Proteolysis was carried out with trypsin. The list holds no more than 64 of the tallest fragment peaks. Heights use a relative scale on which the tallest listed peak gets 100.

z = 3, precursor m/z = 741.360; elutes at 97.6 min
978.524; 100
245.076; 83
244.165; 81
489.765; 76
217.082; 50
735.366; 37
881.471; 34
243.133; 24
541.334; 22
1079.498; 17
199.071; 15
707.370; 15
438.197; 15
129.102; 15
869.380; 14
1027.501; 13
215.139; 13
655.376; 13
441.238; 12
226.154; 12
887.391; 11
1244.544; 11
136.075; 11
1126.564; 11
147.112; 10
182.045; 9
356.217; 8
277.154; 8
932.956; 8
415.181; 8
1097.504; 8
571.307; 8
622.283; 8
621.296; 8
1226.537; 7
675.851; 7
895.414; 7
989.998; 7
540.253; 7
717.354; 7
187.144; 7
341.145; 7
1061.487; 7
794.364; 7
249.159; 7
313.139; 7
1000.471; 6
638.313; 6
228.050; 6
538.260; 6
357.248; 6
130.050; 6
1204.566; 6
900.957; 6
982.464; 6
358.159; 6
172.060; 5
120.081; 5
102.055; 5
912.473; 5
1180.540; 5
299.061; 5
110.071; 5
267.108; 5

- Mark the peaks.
  147.11 y1 +K, 244.17 y2 +P, 357.25 y3 +L, 541.33 y5 +PS, 655.38 y6 +N, 881.47 y8 +PE, 441.24 y8++, 978.52 y9 +P, 489.77 y9++, 932.96 y17++, 245.08 b2 +N[+0.9840]E, 358.16 b3 +L, 415.18 b4 +G, 794.36 b7 +IEH, 895.41 b8 +T, 1097.50 b10 +TT, 1244.54 b11 +M[+15.9949], 129.10 y1-H2O, 226.15 y2-H2O, 900.96 y17-CH4SO++, 228.05 b2-NH3, 1079.50 b10-H2O, 540.25 b10-H2O++, 1180.54 b11-CH4SO, 1226.54 b11-H2O, 217.08 a2, 215.14 internal EL-CO, 243.13 internal EL, 267.11 internal EH, 341.15 internal PEN, 438.20 internal PPEN, 622.28 internal PPENPS, 638.31 internal PENPSL, 102.06 immonium E, 110.07 immonium H

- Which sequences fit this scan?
  N[+0.9840]ELGIEHTTTM[+15.9949]PPENPSLPK 0.98

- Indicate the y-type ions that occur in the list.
  y1, y2, y3, y5, y6, y8, y9 and y17.

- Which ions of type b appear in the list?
  b2, b3, b4, b7, b8, b10 and b11.